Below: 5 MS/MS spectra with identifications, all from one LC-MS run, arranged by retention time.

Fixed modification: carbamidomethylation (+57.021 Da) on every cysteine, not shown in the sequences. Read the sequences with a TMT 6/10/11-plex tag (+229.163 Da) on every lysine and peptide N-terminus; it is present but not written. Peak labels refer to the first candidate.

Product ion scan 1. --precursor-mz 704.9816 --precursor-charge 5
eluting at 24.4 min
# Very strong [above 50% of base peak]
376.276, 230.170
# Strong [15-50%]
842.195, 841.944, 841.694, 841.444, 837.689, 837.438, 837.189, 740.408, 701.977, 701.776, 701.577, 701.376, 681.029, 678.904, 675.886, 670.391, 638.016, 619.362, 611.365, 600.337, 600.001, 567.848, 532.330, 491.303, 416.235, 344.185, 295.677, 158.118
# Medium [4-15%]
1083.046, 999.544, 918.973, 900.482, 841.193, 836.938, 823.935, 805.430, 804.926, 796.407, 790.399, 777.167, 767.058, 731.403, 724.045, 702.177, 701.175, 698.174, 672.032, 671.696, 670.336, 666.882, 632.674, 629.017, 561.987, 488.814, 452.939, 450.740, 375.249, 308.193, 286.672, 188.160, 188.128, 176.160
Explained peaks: 376.276 y1 | 491.303 y2 | 619.362 y3 | 488.814 y4 2+ | 532.330 y5 2+ | 567.848 y6 2+ | 611.365 y7 2+ | 675.886 y8 2+ | 740.408 y9 2+ | 804.926 y10 2+ | 918.973 y12 2+ | 416.235 b2 | 286.672 b3 2+ | 344.185 b4 2+ | 900.482 b7 | 450.740 b7 2+ | 999.544 b8 | 678.904 b9 2+ | 452.939 b9 3+ | 561.987 b12 3+ | 600.001 b13 3+ | 638.016 b14 3+ | 681.029 b15 3+ | 724.045 b16 3+ | 767.058 b17 3+ | 666.882 y8-H2O 2+ | 731.403 y9-H2O 2+ | 670.336 b4-NH3 | 670.391 b9-NH3 2+ | 701.175 p-H2O 5+ | 701.376 p-NH3 5+ | 230.170 cleaved tag | 600.337 b13 3+ isotope | 701.577 p-NH3 5+ isotope | 701.776 p-NH3 5+ 2nd isotope | 701.977 p-NH3 5+ 3rd isotope | 805.430 y10 2+ isotope
Match: ADRDAAAVKPTENNEEESASKQDK selected as M+1
Assignment confidence: 0.98
Calculated monoisotopic mass: 3518.8624 Da; Share of listed intensity explained: 65%; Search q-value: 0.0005; Source protein: Eukaryotic translation initiation factor 5B (Eif5b, Q05D44); Order taken from the database: A1-D2, P10-E12

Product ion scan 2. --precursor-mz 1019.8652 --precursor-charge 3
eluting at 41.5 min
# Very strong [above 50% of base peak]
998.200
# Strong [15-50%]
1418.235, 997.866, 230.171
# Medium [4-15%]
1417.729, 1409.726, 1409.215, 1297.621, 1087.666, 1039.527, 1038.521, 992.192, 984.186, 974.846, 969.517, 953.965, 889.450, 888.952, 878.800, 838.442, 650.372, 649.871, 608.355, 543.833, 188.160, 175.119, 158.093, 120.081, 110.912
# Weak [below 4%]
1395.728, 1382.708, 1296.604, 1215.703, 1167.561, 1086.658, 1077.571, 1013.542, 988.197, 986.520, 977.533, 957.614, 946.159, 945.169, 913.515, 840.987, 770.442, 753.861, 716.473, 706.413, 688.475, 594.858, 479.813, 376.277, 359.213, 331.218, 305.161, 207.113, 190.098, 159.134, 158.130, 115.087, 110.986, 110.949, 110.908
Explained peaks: 175.119 y1 | 838.442 y7 | 1038.521 y9 | 1167.561 y10 | 1296.604 y11 | 359.213 b1 | 716.473 b2 | 957.614 b4 | 1086.658 b5 | 543.833 b5 2+ | 1215.703 b6 | 608.355 b6 2+ | 158.093 y1-NH3 | 305.161 y2-NH3 | 331.218 a1 | 688.475 a2 | 997.866 p-CH4SO 3+ | 120.081 immonium F | 230.171 cleaved tag | 998.200 p-CH4SO 3+ isotope | 1039.527 y9 isotope | 1087.666 b5 isotope
Match: EKLQEEM(+15.99)LQREEAESTLQSFR selected as M+2
Assignment confidence: 0.95
Calculated monoisotopic mass: 3054.5698 Da; Share of listed intensity explained: 57%; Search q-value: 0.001; Source protein: Vimentin (Vim, P20152); Order taken from the database: L3-Q4, M7-R10, A13-E14, S15-F20

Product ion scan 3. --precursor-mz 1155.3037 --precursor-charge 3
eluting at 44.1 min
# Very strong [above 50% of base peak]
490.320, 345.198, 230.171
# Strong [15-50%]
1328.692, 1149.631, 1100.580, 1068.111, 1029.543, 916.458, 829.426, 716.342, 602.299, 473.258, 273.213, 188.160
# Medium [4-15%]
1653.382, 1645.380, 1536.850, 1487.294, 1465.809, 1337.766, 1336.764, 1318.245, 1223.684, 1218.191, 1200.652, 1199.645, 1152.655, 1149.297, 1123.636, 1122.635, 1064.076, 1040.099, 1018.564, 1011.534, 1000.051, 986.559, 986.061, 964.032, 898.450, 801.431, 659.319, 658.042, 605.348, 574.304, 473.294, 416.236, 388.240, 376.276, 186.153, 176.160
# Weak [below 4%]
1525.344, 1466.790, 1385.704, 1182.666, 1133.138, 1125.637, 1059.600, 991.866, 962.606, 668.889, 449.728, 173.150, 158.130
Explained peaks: 376.276 y1 | 490.320 y2 | 605.348 y3 | 962.606 y4 | 1122.635 y5 | 1223.684 y6 | 1336.764 y7 | 668.889 y7 2+ | 1465.809 y8 | 1536.850 y9 | 1068.111 y13 2+ | 345.198 b1 | 416.236 b2 | 473.258 b3 | 602.299 b4 | 659.319 b5 | 716.342 b6 | 829.426 b7 | 916.458 b8 | 1029.543 b9 | 1100.580 b10 | 1199.645 b11 | 1328.692 b12 | 1385.704 b13 | 964.032 b16 2+ | 1064.076 b18 2+ | 1487.294 b23 2+ | 473.294 y2-NH3 | 1059.600 y13-NH3 2+ | 1123.636 y14-H2O 2+ | 898.450 b8-H2O | 1011.534 b9-H2O | 388.240 a2 | 574.304 a4 | 801.431 a7 | 1149.297 p-NH3 3+ | 230.171 cleaved tag | 1149.631 p-NH3 3+ isotope | 1200.652 b11 isotope | 1337.766 y7 isotope
Match: DAGEGGLSLAVEGPSKAEITCKDNK selected as M+1
Assignment confidence: 0.99
Calculated monoisotopic mass: 3461.8847 Da; Share of listed intensity explained: 79%; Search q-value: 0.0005; Source protein: Filamin-C (Flnc, Q8VHX6); Order taken from the database: P14-K16

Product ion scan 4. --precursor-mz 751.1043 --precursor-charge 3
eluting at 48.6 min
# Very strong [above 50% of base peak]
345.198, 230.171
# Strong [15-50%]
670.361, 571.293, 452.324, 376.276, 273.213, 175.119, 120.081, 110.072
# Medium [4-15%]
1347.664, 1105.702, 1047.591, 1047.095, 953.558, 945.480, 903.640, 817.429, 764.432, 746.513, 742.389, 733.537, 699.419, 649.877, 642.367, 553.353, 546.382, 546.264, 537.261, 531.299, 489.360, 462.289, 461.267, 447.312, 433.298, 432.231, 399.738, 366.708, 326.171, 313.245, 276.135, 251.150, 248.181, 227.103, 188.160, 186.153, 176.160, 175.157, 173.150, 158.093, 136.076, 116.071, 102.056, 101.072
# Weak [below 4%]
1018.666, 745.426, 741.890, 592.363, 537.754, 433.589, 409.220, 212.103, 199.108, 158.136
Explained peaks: 376.276 y1 | 733.537 y2 | 903.640 y4 | 452.324 y4 2+ | 1018.666 y5 | 1105.702 y6 | 553.353 y6 2+ | 953.558 y13 2+ | 345.198 b1 | 571.293 b3 | 670.361 b4 | 817.429 b5 | 945.480 b6 | 1347.664 b10 | 642.367 a4 | 326.171 internal PEV | 101.072 immonium Q | 102.056 immonium E | 120.081 immonium F | 230.171 cleaved tag
Match: DPEVFQTVSDGLKK selected as M+1
Assignment confidence: 0.99
Calculated monoisotopic mass: 2249.2876 Da; Share of listed intensity explained: 53%; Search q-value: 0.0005; Source protein: EH domain-containing protein 3 (Ehd3, Q9QXY6); Order taken from the database: P2-E3, T7-V8, G11-L12

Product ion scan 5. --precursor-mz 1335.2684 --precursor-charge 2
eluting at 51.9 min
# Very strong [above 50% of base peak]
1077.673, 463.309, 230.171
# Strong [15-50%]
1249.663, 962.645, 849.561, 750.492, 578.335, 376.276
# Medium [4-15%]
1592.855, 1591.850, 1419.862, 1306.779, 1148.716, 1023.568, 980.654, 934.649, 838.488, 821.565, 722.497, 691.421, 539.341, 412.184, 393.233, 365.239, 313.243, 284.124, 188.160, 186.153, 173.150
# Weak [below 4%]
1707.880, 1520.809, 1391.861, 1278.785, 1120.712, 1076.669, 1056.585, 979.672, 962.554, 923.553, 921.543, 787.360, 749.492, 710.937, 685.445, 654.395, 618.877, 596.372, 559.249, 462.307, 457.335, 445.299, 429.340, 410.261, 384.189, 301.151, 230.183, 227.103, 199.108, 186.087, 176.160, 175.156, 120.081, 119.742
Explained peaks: 376.276 y1 | 463.309 y2 | 578.335 y3 | 691.421 y4 | 838.488 y5 | 1023.568 y7 | 1249.663 y9 | 1520.809 y12 | 1591.850 y13 | 393.233 b1 | 750.492 b2 | 849.561 b3 | 962.645 b4 | 1077.673 b5 | 1148.716 b6 | 1306.779 b8 | 1419.862 b9 | 445.299 y2-H2O | 365.239 a1 | 722.497 a2 | 821.565 a3 | 934.649 a4 | 1120.712 a6 | 1278.785 a8 | 1391.861 a9 | 186.087 internal GQ | 199.108 internal PE-CO | 227.103 internal PE | 284.124 internal PEG | 412.184 internal PEGQ | 429.340 internal KV-CO | 457.335 internal KV | 559.249 internal PEGQF | 685.445 internal KVLN(+0.98) | 120.081 immonium F | 230.171 cleaved tag | 1592.855 y13 isotope
Match: YKVLN(+0.98)ASAIPEGQFIDSK selected as M+1
Assignment confidence: 0.90
Calculated monoisotopic mass: 2667.5092 Da; Share of listed intensity explained: 87%; Order taken from the database: S7-A8, P10-E11, G12-Q13

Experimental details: Sample: Mus musculus. Experimental condition: strain: C57BL/6 background; material: tibialis anterior muscle; health: mixed: healthy and Duchenne muscular dystrophy models; time: 16 weeks of age; multiplexed genotypes: wild type, mdx, mdx52 (3 mice each); fraction: IEF fraction 47. Proteolysis: trypsin. Acquisition: HCD on Q Exactive.